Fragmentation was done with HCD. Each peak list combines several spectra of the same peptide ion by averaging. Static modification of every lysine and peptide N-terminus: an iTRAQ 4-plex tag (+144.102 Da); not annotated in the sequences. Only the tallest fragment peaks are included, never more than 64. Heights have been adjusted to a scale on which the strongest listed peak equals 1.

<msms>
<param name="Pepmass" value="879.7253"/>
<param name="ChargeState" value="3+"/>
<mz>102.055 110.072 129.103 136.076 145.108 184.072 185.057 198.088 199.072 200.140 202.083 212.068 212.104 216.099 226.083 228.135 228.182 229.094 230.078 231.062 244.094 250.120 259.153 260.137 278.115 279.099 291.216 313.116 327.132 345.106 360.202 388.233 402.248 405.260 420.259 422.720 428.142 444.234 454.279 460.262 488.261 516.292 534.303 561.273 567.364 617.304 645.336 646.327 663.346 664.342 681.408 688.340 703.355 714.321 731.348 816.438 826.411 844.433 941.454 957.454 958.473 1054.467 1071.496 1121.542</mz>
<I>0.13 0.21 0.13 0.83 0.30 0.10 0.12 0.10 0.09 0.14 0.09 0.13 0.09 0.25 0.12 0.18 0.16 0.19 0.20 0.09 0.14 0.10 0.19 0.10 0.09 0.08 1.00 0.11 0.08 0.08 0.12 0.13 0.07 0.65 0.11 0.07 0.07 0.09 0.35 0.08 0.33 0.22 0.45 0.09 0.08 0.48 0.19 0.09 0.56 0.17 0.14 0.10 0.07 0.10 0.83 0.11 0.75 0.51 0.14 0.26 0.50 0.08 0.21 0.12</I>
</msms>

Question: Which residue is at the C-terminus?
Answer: K, that is, lysine.

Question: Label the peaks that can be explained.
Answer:
y1 +K: 291.216
y2 +N: 405.260
y3 +E: 534.303
y4 +E: 663.346
y5 +Y: 826.411
y6 +M: 957.454
y7 +N: 1071.496
b1 +N: 259.153
b2 +T: 360.202
b3 +Q: 488.261
b4 +E: 617.304
b5 +N: 731.348
b6 +L: 844.433
b7 +N: 958.473
b8 +Y: 1121.542
y2-17: 388.233
y3-18: 516.292
y4-18: 645.336
y7-17: 1054.467
b5-17: 714.321
b7-17: 941.454
a3: 460.262
a5: 703.355
a6: 816.438
internal NT-18: 198.088
internal NL-28: 200.140
internal DN-28: 202.083
internal NT: 216.099
internal EN-18: 226.083
internal NL: 228.135
internal DN: 230.078
internal DD: 231.062
internal EN: 244.094
internal NY-28: 250.120
internal NY: 278.115
internal YD: 279.099
internal DDN: 345.106
imm(E): 102.055
imm(Y): 136.076
intact tag: 145.108
y4 13C: 664.342

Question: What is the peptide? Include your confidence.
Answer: NTQENLNYDDNTNMYEENK
ID confidence: confident

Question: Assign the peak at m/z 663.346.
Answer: The identity of the m/z 663.346 peak is y4: the last 4 residues (EENK), charge 1+.